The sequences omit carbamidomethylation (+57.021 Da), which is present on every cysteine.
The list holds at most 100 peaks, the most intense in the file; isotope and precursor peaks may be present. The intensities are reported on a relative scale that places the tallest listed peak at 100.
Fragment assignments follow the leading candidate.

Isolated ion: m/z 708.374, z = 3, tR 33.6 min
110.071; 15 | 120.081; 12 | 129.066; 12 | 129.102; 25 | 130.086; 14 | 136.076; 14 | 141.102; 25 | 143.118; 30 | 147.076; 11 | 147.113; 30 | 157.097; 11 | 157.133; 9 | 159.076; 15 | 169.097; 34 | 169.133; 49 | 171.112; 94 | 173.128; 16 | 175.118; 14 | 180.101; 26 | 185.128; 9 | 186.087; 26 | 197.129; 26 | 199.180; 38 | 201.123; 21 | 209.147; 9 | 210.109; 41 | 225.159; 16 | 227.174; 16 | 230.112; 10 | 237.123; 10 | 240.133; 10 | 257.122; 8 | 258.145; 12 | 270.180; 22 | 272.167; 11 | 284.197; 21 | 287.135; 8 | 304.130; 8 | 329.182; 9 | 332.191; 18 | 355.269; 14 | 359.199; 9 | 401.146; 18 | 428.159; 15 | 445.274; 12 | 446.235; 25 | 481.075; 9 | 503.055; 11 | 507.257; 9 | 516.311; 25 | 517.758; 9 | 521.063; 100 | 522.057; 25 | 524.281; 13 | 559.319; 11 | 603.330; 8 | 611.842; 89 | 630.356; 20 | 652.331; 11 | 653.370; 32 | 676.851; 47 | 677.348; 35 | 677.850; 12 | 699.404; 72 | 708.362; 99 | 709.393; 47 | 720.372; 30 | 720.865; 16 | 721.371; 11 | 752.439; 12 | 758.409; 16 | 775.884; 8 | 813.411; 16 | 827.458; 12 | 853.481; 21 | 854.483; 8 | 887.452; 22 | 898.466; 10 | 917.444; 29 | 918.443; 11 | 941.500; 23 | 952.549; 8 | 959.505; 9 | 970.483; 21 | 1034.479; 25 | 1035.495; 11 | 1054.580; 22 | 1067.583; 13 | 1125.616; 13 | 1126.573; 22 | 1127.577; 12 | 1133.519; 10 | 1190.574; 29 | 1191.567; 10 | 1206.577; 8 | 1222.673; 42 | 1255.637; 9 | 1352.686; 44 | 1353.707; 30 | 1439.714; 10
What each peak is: [(147.113, "y(1)"), (332.191, "y(3)"), (445.274, "y(4)"), (516.311, "y(5)"), (653.370, "y(6)"), (752.439, "y(7)"), (853.481, "y(8)"), (952.549, "y(9)"), (1067.583, "y(10)"), (1255.637, "y(12)"), (1352.686, "y(13)"), (676.851, "y(13)++"), (1439.714, "y(14)"), (720.372, "y(14)++"), (171.112, "b(2)"), (270.180, "b(3)"), (129.102, "y(1)-H2O"), (130.086, "y(1)-NH3"), (258.145, "y(2)-NH3"), (775.884, "y(15)-NH3++"), (887.452, "b(19)-H2O++"), (143.118, "a(2)"), (708.362, "prec+++"), (186.087, "int(GAG)"), (230.112, "int(TGA)"), (257.122, "int(AGQ)"), (287.135, "int(TGAG)"), (329.182, "int(AVTG)"), (401.146, "int(PGMD)"), (110.071, "imm(H)"), (677.348, "y(13)++ iso1"), (677.850, "y(13)++ iso2"), (854.483, "y(8) iso1")]
Call: VAVTGAGQSPGMDVTVHAIGQK (90%)
Modified residues: none; Molecular formula: C90H151N27O30S; Monoisotopic mass: 2122.0841 Da; Explained intensity: 36%; Backbone bonds with an ion: 14 of 21

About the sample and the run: Digestion of the proteins employed trypsin. Fragment spectra were generated by HCD and measured on Q Exactive.